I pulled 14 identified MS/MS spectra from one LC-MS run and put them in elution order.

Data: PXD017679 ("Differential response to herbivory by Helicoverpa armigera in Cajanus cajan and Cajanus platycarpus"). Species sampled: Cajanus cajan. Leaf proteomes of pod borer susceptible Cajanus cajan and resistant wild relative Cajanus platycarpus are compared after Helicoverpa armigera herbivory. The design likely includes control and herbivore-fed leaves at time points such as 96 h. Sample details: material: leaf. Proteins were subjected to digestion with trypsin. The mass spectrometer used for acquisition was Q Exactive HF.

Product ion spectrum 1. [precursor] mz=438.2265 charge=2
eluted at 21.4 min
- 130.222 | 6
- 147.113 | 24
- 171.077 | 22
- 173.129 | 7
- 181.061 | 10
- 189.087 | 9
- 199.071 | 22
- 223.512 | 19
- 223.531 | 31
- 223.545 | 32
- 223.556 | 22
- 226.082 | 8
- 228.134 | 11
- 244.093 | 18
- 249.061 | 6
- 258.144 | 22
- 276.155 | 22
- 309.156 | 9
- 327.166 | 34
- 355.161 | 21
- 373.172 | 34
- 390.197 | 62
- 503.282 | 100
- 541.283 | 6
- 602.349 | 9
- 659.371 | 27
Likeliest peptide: ESGVINEK [confident]
Error: -1.3 ppm
Order taken from the database: E1-S2
Ion assignments: y4 (503.282); y3 (390.197); b4 (373.172); y6 (659.371); y1 (147.113); y2 (276.155); y2-H2O (258.144); b2-H2O (199.071); b4-H2O (355.161); NE internal (244.093); IN internal (228.134); a2 (189.087); y5 (602.349); NE-H2O internal (226.082)

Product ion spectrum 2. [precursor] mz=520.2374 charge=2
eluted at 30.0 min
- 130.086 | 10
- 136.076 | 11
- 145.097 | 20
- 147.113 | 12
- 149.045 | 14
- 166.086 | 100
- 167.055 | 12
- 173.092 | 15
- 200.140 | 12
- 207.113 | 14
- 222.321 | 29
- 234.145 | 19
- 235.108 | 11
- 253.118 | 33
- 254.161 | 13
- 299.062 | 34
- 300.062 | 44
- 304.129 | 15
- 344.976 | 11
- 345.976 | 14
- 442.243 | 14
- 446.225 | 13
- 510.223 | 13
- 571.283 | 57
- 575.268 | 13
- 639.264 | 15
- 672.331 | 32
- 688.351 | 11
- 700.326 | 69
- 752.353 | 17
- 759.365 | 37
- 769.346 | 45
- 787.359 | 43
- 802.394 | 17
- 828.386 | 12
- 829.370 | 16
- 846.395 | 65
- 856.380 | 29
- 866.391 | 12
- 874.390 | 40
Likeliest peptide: RPSTEESSF [confident]
Error: -1.5 ppm
Order taken from the database: R1-P2, S3-T4
Ion assignments: y1 (166.086); b6 (700.326); a8 (846.395); b5 (571.283); b7-H2O (769.346); b7 (787.359); b8 (874.390); a7 (759.365); y2 (253.118); a6 (672.331); b8-H2O (856.380); b4 (442.243); b2 (254.161); y2-H2O (235.108)

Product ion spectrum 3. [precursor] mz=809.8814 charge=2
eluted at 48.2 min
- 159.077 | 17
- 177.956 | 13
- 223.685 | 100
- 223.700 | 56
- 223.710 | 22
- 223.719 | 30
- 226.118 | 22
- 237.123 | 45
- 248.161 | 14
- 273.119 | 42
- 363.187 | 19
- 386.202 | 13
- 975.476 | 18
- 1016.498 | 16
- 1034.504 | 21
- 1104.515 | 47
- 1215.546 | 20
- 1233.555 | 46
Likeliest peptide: TGNLEENADQAIDTK [confident]
Error: +0.0 ppm
Order taken from the database: T1-G2, N7-I12, T14-K15
Ion assignments: y10 (1104.515); y11 (1233.555); b3 (273.119); y11-H2O (1215.546); y3 (363.187); y9 (975.476); b2 (159.077); y2 (248.161); b4 (386.202)

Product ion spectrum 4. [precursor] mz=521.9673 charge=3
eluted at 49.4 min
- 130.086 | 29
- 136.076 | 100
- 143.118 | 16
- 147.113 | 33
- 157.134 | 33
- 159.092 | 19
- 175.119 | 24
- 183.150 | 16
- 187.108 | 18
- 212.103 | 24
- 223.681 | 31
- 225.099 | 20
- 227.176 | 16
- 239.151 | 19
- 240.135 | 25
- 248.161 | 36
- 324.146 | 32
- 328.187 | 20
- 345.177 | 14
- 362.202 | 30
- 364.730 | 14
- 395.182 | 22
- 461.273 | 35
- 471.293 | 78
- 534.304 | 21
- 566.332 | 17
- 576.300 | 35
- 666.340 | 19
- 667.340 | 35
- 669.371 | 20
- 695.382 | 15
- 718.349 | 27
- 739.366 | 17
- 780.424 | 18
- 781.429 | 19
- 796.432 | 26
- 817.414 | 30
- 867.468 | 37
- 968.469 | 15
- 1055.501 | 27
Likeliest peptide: QKLDVLATSHPNLK [fairly confident]
Error: +1.3 ppm
Order taken from the database: Q1-L6, S9-H10, P11-L13
Ion assignments: y4 (471.293); y8 (867.468); y1 (147.113); y1-NH3 (130.086); y7 (796.432); b2-NH3 (240.135); LDV internal (328.187); b2-H2O (239.151); b5-H2O (566.332); y6 (695.382)

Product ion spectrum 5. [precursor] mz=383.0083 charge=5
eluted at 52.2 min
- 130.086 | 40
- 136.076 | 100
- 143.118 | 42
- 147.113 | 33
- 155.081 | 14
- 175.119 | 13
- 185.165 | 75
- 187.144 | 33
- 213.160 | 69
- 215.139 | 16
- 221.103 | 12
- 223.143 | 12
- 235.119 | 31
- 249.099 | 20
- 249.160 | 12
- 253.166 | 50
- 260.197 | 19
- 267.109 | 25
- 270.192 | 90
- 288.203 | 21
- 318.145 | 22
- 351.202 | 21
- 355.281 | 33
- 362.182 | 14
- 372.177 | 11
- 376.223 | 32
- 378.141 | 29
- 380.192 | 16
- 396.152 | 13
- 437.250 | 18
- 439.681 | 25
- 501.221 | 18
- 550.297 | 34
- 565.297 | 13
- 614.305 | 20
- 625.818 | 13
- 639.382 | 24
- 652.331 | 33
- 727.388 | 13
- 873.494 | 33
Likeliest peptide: VIYPGLEEHPHHELLK [fairly confident]
Error: +0.0 ppm
Order taken from the database: V1-I2, P4-H9, P10-H11, H12-E13
Ion assignments: Imm-Y (136.076); a2 (185.165); b2 (213.160); y1-NH3 (130.086); y1 (147.113); y3²⁺ (187.144); y7 (873.494); b3 (376.223); HP internal (235.119); EEH-H2O internal (378.141); EH internal (267.109); y5 (639.382); YPG internal (318.145); PHHEL internal (614.305); EH-H2O internal (249.099); y2 (260.197); EHPH internal (501.221); y7²⁺ (437.250); HEL internal (380.192); PG internal (155.081); HEL-H2O internal (362.182); EEH internal (396.152); y10-H2O²⁺ (625.818); PHHELL internal (727.388); LEE internal (372.177)

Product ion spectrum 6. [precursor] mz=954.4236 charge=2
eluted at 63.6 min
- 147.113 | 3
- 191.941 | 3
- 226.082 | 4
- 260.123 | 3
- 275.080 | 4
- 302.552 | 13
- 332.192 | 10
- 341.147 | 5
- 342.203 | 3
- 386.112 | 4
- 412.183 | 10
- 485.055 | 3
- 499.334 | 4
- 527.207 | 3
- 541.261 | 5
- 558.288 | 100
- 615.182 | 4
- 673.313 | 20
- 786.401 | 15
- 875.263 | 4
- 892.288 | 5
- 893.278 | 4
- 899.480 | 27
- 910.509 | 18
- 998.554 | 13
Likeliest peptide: ENC(cam)NDNYVIIDPENAK [fairly confident]
Error: -2.1 ppm
Order taken from the database: E1-Y7, P12-E13, N14-A15
Ion assignments: y5 (558.288); y8 (899.480); y6 (673.313); y7 (786.401); y9 (998.554); y3 (332.192); PENA internal (412.183); PEN internal (341.147); y5-NH3 (541.261); b7-H2O (892.288); b3-H2O (386.112); b7-NH3 (893.278); b5-H2O (615.182); b2-H2O (226.082); NC(cam) internal (275.080); IID internal (342.203); y1 (147.113)

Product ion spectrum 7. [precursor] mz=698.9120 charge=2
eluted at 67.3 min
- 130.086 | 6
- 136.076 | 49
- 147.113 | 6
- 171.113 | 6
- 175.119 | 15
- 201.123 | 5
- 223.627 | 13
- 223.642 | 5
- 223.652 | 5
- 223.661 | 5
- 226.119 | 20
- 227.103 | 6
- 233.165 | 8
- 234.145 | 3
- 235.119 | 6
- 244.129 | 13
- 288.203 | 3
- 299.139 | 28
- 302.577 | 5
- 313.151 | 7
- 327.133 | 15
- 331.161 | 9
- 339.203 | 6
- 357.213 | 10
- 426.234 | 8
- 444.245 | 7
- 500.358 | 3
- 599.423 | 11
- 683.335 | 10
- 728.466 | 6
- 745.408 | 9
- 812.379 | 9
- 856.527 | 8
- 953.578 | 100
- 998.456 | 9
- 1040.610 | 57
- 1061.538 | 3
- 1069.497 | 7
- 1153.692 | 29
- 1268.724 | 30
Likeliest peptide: KDISPQEVLVIR [confident]
Error: +0.6 ppm
Order taken from the database: L9-V10
Ion assignments: y8 (953.578); y9 (1040.610); y11 (1268.724); y10 (1153.692); b2-H2O (226.119); y1 (175.119); b2 (244.129); y5 (599.423); b3 (357.213); b4-H2O (426.234); y7 (856.527); b4 (444.245); SPQ internal (313.151); y6 (728.466); b3-H2O (339.203); b2-NH3 (227.103); IS internal (201.123); y2 (288.203); y4 (500.358)

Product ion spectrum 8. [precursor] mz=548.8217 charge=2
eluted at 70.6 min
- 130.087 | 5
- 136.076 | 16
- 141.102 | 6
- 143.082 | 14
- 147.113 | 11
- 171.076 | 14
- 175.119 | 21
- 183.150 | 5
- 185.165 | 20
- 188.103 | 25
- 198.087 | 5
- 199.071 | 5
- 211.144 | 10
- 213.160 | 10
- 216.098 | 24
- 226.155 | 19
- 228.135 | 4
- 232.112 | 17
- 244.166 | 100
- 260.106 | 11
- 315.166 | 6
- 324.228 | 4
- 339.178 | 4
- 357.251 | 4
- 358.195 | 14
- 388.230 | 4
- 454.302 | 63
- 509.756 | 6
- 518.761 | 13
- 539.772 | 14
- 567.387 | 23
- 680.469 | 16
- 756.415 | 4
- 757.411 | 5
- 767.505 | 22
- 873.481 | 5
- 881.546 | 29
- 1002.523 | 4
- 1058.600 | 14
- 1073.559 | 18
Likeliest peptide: NTNSLLPLPK [confident]
Error: +0.0 ppm
Order taken from the database: N1-T2
Ion assignments: y2 (244.166); y4 (454.302); y8 (881.546); a2 (188.103); b2 (216.098); y5 (567.387); y7 (767.505); y2-H2O (226.155); y6 (680.469); y1 (147.113); LP internal (211.144); NSL internal (315.166); y1-NH3 (130.087); LP-CO internal (183.150); b2-H2O (198.087); b2-NH3 (199.071); y3 (357.251); LLP internal (324.228)

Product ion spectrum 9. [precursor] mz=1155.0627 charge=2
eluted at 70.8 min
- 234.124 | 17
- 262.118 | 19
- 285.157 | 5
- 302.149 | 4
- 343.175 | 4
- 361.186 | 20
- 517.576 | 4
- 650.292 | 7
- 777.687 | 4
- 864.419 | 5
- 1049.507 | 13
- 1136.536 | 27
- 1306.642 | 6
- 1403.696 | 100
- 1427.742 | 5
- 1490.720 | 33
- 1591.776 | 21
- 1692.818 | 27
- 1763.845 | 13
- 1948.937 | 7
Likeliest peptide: NFVGQATTSPGISGQTIQESMR [confident]
Error: -0.4 ppm
Order taken from the database: N1-F2, G4-Q5, G11-I12, G14-Q15, T16-I17, Q18-R22
Ion assignments: y13 (1403.696); y14 (1490.720); y10 (1136.536); y16 (1692.818); y15 (1591.776); b3 (361.186); b2 (262.118); a2 (234.124); y17 (1763.845); y9 (1049.507); y19 (1948.937); y5 (650.292); y12 (1306.642); VGQ internal (285.157); y7 (864.419); b3-H2O (343.175)

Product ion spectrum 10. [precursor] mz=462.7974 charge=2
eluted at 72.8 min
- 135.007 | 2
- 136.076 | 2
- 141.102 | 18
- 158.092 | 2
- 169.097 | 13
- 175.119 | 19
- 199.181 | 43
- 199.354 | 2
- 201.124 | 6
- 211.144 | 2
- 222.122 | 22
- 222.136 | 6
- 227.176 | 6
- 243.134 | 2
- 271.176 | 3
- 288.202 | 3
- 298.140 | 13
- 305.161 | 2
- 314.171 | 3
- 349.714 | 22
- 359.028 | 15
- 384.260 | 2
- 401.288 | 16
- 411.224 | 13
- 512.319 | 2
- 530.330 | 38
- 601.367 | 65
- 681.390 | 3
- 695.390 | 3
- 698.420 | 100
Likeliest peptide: LIPAELIR [confident]
Error: -0.2 ppm
Order taken from the database: none
Ion assignments: y6 (698.420); y5 (601.367); a2 (199.181); y4 (530.330); y6²⁺ (349.714); y1 (175.119); PA-CO internal (141.102); y3 (401.288); PA internal (169.097); PAE internal (298.140); IPAE internal (411.224); b2 (227.176); y2 (288.202); AEL internal (314.171); y2-NH3 (271.176); y6-NH3 (681.390); y1-NH3 (158.092); y4-H2O (512.319); IP internal (211.144); y3-NH3 (384.260); EL internal (243.134)

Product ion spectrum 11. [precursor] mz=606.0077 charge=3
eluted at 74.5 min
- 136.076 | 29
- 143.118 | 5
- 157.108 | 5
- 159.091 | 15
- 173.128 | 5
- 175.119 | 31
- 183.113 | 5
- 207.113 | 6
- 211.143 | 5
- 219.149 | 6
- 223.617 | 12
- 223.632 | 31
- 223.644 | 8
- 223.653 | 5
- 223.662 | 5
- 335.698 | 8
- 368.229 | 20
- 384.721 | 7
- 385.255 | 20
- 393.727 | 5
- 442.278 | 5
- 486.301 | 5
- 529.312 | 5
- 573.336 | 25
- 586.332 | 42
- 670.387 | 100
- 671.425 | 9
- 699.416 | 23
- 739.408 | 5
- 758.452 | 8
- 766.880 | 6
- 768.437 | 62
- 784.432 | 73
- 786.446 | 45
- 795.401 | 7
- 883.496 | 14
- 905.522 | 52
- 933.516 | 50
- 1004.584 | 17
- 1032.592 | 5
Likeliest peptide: RATLSGISFVNPSTPIR [confident]
Error: +0.5 ppm
Order taken from the database: R1-L4, P15-I16
Ion assignments: y6 (670.387); y7 (784.432); b8-H2O (768.437); a9 (905.522); b9 (933.516); b8 (786.446); b6 (586.332); y1 (175.119); y5 (573.336); b7 (699.416); y3 (385.255); y3-NH3 (368.229); a10 (1004.584); y8 (883.496); a7 (671.425); y6²⁺ (335.698); a8 (758.452); b8-H2O²⁺ (384.721); b8²⁺ (393.727); y4 (486.301); b5 (529.312); b4 (442.278); b10 (1032.592); PI internal (211.143); y1-H2O (157.108)

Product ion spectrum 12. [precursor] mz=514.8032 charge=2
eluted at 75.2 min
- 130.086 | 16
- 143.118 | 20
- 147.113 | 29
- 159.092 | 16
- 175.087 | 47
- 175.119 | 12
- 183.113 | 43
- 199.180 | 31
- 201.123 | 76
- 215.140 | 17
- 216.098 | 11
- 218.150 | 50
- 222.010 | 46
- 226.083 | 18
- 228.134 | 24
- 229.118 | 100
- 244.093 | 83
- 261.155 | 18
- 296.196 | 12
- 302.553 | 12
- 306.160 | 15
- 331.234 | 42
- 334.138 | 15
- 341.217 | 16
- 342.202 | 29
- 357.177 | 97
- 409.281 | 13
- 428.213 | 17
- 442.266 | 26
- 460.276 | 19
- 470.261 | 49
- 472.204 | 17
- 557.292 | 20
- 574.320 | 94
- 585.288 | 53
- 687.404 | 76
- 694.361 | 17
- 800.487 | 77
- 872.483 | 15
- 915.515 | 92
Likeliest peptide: IDLINEIAK [confident]
Error: +0.5 ppm
Order taken from the database: none
Ion assignments: b2 (229.118); INE internal (357.177); y5 (574.320); y8 (915.515); NE internal (244.093); y7 (800.487); y6 (687.404); a2 (201.123); y2 (218.150); LINE internal (470.261); y3 (331.234); y1 (147.113); b3 (342.202); y4-H2O (442.266); IN internal (228.134); y5-NH3 (557.292); y4 (460.276); NE-H2O internal (226.083); NEIA internal (428.213); y1-NH3 (130.086); LIN internal (341.217); NE-CO internal (216.098)

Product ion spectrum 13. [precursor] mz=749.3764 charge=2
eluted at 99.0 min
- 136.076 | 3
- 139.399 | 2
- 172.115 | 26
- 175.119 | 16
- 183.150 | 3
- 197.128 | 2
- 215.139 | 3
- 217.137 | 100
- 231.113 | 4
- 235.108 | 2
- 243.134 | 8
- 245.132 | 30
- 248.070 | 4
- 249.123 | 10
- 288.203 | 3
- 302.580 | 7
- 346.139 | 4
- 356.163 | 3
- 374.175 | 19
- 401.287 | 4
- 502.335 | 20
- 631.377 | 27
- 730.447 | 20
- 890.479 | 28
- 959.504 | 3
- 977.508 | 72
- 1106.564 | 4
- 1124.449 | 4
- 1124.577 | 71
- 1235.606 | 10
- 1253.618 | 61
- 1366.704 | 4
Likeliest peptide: MLEFSC(cam)VETLIR [confident]
Error: +1.0 ppm
Order taken from the database: none
Ion assignments: a2 (217.137); y8 (977.508); y9 (1124.577); y10 (1253.618); b2 (245.132); y7 (890.479); y5 (631.377); y4 (502.335); y6 (730.447); b3 (374.175); y1 (175.119); y10-H2O (1235.606); LE internal (243.134); y11 (1366.704); y9-H2O (1106.564); y3 (401.287); SC(cam) internal (248.070); y2 (288.203); b3-H2O (356.163); y8-H2O (959.504); TL internal (215.139); TL-H2O internal (197.128); FS internal (235.108)

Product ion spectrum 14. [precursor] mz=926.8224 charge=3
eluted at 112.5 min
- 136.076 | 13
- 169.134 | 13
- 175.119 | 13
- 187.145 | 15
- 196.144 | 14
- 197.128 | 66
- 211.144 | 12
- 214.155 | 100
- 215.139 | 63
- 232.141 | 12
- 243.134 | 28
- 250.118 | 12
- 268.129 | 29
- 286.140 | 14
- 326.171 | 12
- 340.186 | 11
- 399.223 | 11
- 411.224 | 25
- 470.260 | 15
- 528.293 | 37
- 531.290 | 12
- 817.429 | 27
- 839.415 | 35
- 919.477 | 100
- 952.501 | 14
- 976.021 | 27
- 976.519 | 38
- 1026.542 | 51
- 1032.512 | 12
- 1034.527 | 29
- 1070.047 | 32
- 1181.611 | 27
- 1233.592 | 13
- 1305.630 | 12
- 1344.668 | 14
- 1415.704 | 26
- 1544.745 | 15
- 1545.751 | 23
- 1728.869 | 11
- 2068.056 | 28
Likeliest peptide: QIPSTLAPLEALEAYTQISSHPFHK [fairly confident]
Error: +2.4 ppm
Order taken from the database: Q1-L6, P8-E10, A11-L12, T16-Q17, S19-H21, P22-K25
Ion assignments: a2 (214.155); y4 (528.293); y7 (839.415); y19²⁺ (1070.047); PST-H2O internal (268.129); y18²⁺ (1034.527); y18 (2068.056); y10 (1181.611); y12 (1415.704); APLE internal (411.224); y13 13C (1545.751); PSTLA internal (470.260); y13 (1544.745); y8 (952.501); PST internal (286.140); y11 (1344.668); Imm-Y (136.076); y15 (1728.869); IPST internal (399.223); PLE internal (340.186)